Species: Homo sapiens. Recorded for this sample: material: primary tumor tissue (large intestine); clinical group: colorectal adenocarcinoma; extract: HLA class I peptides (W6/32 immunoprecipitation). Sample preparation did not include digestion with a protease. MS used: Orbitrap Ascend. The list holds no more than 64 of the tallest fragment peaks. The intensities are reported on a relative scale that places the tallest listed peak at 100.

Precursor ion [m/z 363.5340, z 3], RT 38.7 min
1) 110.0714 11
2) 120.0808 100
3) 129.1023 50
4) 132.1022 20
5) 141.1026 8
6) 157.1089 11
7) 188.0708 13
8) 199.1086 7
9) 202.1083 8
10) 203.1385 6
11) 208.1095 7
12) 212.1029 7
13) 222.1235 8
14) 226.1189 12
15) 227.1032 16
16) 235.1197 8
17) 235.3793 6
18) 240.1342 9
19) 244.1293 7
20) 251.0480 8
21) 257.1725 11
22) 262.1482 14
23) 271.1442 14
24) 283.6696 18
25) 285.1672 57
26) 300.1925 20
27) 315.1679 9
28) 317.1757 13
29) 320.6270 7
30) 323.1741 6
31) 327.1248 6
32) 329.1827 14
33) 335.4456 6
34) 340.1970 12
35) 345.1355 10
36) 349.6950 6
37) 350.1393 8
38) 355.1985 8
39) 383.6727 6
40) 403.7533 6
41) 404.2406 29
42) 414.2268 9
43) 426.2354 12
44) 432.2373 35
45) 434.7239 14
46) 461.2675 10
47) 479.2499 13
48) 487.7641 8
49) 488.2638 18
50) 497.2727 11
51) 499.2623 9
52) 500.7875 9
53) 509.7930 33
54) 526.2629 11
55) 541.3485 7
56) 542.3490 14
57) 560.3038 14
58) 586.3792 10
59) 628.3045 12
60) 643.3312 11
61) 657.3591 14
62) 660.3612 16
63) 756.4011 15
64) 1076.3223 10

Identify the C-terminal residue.
L/I = leucine or isoleucine.

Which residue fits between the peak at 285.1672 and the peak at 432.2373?
The gap is 147.0701, which matches phenylalanine (F), residue mass 147.0684.

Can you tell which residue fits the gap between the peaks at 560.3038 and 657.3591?
That is a gap of 97.0553, so it matches proline (P) (residue mass 97.0528).

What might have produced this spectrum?
RQFPNKDAL
Reliability: 0.99
Also possible: -

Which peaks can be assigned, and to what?
132.1022 -> y1, 203.1385 -> y2, 560.3038 -> y5, 657.3591 -> y6, 329.1827 -> y6^2+, 285.1672 -> b2, 432.2373 -> b3, 643.3312 -> b5, 479.2499 -> b8^2+, 414.2268 -> b3-H2O, 208.1095 -> b3-NH3^2+, 434.7239 -> b7-H2O^2+, 257.1725 -> a2, 404.2406 -> a3, 315.1679 -> internal-KDA, 340.1970 -> internal-PNK, 526.2629 -> internal-PNKDA, 120.0808 -> immonium F

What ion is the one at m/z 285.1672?
m/z 285.1672, ion b2, the first 2 residues (RQ), charge 1+.

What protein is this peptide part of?
RNA-binding protein 5 (RBM5, P52756), residues 654 to 662.

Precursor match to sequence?
theoretical_mz=363.5331; error=+2.5 ppm.